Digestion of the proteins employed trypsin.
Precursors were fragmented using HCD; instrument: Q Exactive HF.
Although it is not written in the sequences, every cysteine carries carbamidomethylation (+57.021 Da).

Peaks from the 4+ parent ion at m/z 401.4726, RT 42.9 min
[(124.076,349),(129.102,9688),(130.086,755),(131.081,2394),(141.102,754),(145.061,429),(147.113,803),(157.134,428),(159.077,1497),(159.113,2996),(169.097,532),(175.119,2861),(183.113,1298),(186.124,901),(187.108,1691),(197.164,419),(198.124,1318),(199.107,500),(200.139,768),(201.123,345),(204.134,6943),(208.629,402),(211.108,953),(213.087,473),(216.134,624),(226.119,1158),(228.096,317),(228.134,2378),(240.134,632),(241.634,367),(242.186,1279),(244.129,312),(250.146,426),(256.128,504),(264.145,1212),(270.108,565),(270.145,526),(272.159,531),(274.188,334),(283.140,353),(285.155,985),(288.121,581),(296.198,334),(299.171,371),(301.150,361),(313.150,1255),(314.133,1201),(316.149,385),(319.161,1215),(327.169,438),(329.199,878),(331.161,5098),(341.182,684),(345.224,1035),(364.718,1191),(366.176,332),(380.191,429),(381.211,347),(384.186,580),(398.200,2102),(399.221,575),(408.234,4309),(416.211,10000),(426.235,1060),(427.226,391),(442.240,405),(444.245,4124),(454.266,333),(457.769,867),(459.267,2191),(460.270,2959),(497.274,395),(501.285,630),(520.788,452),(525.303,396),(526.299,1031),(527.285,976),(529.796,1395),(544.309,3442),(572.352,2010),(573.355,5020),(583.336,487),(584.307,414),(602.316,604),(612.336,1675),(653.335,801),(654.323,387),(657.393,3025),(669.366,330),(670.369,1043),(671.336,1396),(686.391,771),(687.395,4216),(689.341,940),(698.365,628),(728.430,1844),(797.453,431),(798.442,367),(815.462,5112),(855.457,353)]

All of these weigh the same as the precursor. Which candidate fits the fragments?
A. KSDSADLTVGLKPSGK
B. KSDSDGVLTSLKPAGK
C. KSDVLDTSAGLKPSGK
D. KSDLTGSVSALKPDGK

Final answer: D, KSDLTGSVSALKPDGK. Matches among the b and y ions: 4 for A, 4 for B, 6 for C and 19 for D.

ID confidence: firm
Annotated peaks: y_1-H2O at 129.102 | y_1-NH3 at 130.086 | TG-CO internal at 131.081 | GS internal at 145.061 | y_1 at 147.113 | TG internal at 159.077 | y_2-H2O at 186.124 | y_2-NH3 at 187.108 | b_2-H2O at 198.124 | b_2-NH3 at 199.107 | y_2 at 204.134 | PD internal at 213.087 | b_2 at 216.134 | GSV-H2O internal at 226.119 | LK internal at 242.186 | GSV internal at 244.129 | b_5-H2O++ at 264.145 | PDG internal at 270.108 | LTG internal at 272.159 | y_3-H2O at 301.150 | b_3-H2O at 313.150 | b_3-NH3 at 314.133 | SDL internal at 316.149 | y_3 at 319.161 | y_6++ at 329.199 | b_3 at 331.161 | KPD internal at 341.182 | y_7++ at 364.718 | y_4-H2O at 398.200 | y_8++ at 408.234 | y_4 at 416.211 | b_4-H2O at 426.235 | b_4 at 444.245 | LKPD internal at 454.266 | y_9++ at 457.769 | y_10++ at 501.285 | y_11-H2O++ at 520.788 | y_5-H2O at 526.299 | b_5-H2O at 527.285 | y_11++ at 529.796 | y_5 at 544.309 | b_6-H2O at 584.307 | b_6 at 602.316 | y_6 at 657.393 | b_7-H2O at 671.336 | b_7 at 689.341 | y_7 at 728.430 | y_8-H2O at 797.453 | y_8-NH3 at 798.442 | y_8 at 815.462
Another precursor seems to contribute: LNINAVR (2+), giving y_1 at 175.119 | b_2 at 228.134 | y_2 at 274.188 | y_3 at 345.224 | y_4 at 459.267 | y_5 at 572.352 | y_6 at 686.391